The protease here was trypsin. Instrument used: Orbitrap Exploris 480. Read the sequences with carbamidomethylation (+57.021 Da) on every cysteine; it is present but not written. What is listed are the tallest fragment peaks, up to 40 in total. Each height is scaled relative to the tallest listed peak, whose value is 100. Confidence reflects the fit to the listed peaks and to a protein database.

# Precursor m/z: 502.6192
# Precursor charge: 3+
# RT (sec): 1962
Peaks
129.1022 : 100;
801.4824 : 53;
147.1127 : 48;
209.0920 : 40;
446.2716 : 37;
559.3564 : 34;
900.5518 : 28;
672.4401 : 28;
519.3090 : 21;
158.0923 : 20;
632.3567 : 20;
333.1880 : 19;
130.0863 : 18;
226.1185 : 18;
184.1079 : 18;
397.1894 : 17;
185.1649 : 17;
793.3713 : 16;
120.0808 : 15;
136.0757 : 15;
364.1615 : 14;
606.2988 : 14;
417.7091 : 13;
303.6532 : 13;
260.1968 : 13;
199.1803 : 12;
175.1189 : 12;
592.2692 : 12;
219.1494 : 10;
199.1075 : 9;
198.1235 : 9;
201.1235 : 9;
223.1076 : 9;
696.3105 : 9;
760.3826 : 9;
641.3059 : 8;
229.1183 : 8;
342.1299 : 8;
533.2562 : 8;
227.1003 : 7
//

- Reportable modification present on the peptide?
  Negative.

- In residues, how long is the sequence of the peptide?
  Residues: 13.

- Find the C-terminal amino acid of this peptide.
  R, that is, arginine.

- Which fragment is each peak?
  175.1189 (y1), 333.1880 (y3), 446.2716 (y4), 559.3564 (y5), 672.4401 (y6), 801.4824 (y7), 900.5518 (y8), 519.3090 (y9++), 632.3567 (y11++), 606.2988 (b5), 303.6532 (b5++), 417.7091 (b7++), 158.0923 (y1-NH3), 226.1185 (b2-NH3), 199.1075 (internal-PE-CO), 201.1235 (internal-VE-CO), 209.0920 (internal-PE-H2O), 227.1003 (internal-PE), 229.1183 (internal-VE), 364.1615 (internal-PEH), 592.2692 (internal-PEHVE)

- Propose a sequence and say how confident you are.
  NKPEHVEIILTGR
Conf.: 99%